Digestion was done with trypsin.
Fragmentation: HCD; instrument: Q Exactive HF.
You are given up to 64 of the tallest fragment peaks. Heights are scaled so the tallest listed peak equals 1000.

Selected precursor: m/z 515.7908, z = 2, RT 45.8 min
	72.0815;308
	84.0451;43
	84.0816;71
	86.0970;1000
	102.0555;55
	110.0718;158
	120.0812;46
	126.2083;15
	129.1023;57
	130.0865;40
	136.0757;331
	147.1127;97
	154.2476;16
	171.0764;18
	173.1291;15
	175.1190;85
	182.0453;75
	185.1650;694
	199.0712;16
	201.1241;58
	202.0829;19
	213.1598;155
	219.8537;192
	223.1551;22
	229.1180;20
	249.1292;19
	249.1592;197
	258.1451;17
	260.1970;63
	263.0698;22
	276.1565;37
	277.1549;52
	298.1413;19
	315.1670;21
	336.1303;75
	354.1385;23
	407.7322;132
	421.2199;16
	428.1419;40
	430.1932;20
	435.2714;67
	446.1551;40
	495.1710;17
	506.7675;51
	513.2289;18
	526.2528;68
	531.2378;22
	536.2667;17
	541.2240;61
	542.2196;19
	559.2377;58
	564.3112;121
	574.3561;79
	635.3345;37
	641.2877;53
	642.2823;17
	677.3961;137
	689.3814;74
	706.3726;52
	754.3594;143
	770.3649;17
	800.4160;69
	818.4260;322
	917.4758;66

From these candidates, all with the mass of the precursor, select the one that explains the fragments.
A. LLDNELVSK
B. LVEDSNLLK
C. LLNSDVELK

Result: B, LVEDSNLLK.

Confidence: near certain
Explained peaks: 72.0815 Imm-V, 84.0451 Imm-E-H2O, 84.0816 Imm-K-NH3, 86.0970 Imm-L/I, 102.0555 Imm-E, 129.1023 y_1-H2O, 130.0865 y_1-NH3, 147.1127 y_1, 185.1650 a_2, 201.1241 int(VE-CO), 202.0829 int(SN), 213.1598 b_2, 229.1180 int(VE), 260.1970 y_2, 315.1670 int(SNL), 430.1932 int(DSNL), 446.1551 int(EDSN), 526.2528 b_5-H2O, 574.3561 y_5, 689.3814 y_6, 754.3594 b_7-NH3, 800.4160 y_7-H2O, 818.4260 y_7